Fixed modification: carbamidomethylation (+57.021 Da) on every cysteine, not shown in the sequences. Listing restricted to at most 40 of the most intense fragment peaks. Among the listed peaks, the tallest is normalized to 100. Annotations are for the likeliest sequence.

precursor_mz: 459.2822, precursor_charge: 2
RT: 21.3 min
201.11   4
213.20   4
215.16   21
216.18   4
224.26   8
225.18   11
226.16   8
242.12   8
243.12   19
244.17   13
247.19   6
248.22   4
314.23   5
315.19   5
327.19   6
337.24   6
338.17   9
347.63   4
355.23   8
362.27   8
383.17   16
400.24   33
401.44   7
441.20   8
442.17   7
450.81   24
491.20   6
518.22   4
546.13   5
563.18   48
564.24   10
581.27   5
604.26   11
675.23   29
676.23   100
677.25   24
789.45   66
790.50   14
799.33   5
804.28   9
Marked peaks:
- y3, 400.24
- y4, 563.18
- y5, 676.23
- y6, 789.45
- b2, 242.12
- b3, 355.23
- b4, 518.22
- y3-NH3, 383.17
- y4-NH3, 546.13
- b2-H2O, 224.26
- b2-NH3, 225.18
- b3-H2O, 337.24
- b3-NH3, 338.17
- a3, 327.19
- y4 13C, 564.24
- y5 13C, 677.25
- y6 13C, 790.50
First choice: KLIYPQR (very strong)
PTMs: none
Mass error: +0.4 ppm
Matched intensity: 63%
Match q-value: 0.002
From protein: HTH-type transcriptional regulator TnrA (tnrA, Q45666)
Location: 37-43
Organism: Bacillus subtilis
Neutral mass: 916.550 Da
Order not shown by the fragments: P5-R7

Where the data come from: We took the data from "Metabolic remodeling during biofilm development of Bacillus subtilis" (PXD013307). Species sampled: Bacillus subtilis subsp. subtilis NCIB 3610 = ATCC 6051 = DSM 10. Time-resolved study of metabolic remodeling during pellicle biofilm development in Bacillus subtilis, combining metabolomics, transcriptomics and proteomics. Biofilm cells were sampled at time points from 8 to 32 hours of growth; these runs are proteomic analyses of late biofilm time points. Conditions of this sample: strain: NCIB 3610; material: pellicle biofilm cells; time: 32 h. For digestion, trypsin was used. The peptide ions were fragmented by HCD. Low-resolution MS/MS; allow 0.5 m/z on fragment masses.